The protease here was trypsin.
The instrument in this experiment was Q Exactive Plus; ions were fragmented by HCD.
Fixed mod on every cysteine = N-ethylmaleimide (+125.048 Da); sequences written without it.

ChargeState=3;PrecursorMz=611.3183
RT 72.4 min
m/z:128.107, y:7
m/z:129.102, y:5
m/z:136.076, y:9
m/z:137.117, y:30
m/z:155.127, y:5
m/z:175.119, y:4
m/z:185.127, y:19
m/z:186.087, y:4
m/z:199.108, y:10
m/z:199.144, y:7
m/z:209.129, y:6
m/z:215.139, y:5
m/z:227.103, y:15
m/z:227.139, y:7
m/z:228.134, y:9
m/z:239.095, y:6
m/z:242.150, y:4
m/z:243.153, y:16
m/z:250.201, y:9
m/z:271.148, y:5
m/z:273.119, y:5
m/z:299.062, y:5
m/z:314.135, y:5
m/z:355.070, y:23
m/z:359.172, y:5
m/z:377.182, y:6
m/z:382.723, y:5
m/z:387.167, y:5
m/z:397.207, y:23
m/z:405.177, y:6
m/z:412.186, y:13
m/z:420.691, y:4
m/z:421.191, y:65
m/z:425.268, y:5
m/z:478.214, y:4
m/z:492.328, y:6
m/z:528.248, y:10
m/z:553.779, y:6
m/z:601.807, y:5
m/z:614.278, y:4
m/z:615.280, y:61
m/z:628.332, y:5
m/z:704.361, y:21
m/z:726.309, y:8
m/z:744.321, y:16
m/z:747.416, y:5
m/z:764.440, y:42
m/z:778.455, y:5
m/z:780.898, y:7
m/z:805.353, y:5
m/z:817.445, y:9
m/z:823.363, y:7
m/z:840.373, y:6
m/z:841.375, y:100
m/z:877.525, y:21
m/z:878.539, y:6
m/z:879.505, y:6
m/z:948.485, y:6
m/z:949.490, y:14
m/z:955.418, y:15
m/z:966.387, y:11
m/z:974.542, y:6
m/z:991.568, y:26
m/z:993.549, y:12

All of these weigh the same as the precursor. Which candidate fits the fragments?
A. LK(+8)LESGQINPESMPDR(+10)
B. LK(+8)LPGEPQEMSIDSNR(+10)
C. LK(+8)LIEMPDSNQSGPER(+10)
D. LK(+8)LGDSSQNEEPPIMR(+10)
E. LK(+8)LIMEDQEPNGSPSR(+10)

A, LK(+8)LESGQINPESMPDR(+10). Matched fragment ions of the b and y series: 16 for A, 2 for B, 3 for C, 2 for D and 3 for E.

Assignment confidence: firm, 99%
Fragment ions: 185.127 y1; 186.087 int. GQ; 199.108 y3^2; 227.103 int. PE; 228.134 int. IN; 242.150 int. QI; 250.201 b2; 273.119 int. SGQ; 314.135 int. PES; 382.723 b7^2; 397.207 y3; 412.186 y7-18^2; 421.191 y7^2; 478.214 y8^2; 492.328 b4; 528.248 y4; 615.280 y5; 726.309 y6-18; 744.321 y6; 747.416 b7-17; 764.440 b7; 823.363 y7-18; 841.375 y7; 877.525 b8; 955.418 y8; 974.542 b9-17; 991.568 b9